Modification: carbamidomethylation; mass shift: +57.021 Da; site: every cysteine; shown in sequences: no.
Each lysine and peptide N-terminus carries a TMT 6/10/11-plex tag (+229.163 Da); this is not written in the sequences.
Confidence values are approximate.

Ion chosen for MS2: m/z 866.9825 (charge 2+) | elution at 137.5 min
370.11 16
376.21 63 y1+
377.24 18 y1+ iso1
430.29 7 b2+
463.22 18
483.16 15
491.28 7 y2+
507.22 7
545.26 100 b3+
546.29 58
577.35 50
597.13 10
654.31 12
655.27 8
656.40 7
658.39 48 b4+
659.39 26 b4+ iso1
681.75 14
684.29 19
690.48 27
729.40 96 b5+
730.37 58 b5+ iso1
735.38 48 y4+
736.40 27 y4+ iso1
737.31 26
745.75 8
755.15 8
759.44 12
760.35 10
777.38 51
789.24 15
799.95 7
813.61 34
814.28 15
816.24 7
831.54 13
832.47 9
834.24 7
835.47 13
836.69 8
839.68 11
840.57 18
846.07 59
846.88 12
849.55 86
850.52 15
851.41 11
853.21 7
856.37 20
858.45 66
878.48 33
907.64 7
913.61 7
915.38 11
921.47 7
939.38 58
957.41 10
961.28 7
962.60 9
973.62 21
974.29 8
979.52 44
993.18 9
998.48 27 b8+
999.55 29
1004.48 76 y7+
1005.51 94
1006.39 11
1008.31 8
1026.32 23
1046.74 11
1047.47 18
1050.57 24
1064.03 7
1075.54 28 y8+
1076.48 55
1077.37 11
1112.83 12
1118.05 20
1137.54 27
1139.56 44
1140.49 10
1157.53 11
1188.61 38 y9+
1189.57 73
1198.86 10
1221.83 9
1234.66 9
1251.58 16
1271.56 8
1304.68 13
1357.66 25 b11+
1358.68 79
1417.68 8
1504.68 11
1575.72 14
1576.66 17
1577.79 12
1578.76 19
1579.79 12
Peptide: SLDIAPGDMLDK
Conf.: high
Mods: only the fixed ones
Theoretical neutral mass: 1731.9483 Da
Share of listed intensity explained: 28%
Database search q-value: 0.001
Source protein: tRNA N6-adenosine threonylcarbamoyltransferase, mitochondrial (OSGEPL1, Q9H4B0)
Protein positions: 192-203
Protein's organism: Homo sapiens
Residues whose order the peaks leave open: S1-L2, P6-D8, M9-L10

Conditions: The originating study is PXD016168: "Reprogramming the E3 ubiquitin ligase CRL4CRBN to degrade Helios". The specimen is from Homo sapiens. Experimental condition: run type: fraction series; strain: Jurkat; material: cells; health: T-cell acute lymphoblastic leukemia cell line; time: 4 hours; tmt channels: vehicle (DMSO) x3, ALV1 1 µM, ALV2 1 µM; fraction: 6. The digest was prepared with trypsin. For these measurements the instrument was Orbitrap Fusion Lumos and fragmentation was done by CID. Fragment tolerance: 0.5 m/z.